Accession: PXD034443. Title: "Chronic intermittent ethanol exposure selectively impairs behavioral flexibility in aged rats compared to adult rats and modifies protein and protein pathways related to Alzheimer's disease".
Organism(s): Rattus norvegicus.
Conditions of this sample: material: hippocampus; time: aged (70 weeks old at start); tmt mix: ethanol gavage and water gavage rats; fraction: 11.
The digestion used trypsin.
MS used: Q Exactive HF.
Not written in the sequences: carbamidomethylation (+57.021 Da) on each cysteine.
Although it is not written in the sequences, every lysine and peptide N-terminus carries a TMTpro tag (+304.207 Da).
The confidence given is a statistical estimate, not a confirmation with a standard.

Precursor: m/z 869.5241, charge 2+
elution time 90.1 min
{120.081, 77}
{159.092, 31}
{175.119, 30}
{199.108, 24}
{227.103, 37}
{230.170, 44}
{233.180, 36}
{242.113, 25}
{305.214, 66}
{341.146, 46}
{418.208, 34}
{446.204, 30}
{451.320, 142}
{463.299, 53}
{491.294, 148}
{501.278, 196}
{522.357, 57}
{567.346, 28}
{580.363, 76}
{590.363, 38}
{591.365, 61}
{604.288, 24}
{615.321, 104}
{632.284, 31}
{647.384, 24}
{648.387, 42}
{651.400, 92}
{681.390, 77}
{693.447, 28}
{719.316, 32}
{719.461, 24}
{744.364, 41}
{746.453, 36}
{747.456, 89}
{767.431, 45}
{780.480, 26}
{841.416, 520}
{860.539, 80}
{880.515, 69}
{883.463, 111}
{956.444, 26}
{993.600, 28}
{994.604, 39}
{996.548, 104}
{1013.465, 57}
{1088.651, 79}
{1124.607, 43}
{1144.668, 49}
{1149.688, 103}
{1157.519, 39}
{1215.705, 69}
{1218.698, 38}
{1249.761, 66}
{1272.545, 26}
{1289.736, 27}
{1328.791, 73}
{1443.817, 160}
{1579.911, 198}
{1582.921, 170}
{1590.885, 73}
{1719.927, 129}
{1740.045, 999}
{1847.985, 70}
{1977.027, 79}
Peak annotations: 451.320 -> y1 +K; 522.357 -> y2 +A; 651.400 -> y3 +E; 491.294 -> b1 +W; 590.363 -> b2 +V; 647.384 -> b3 +G; 746.453 -> b4 +V; 463.299 -> a1; 159.092 -> imm W; 305.214 -> intact tag
Sequences that fit:
1. WVGVILDEAK, fairly high, 90%
Modified residues: only the fixed ones; Theoretical neutral mass: 1737.0322 Da; Error: +0.8 ppm; Share of listed intensity explained: 12%; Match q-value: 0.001; Neutral mass: 1737.034 Da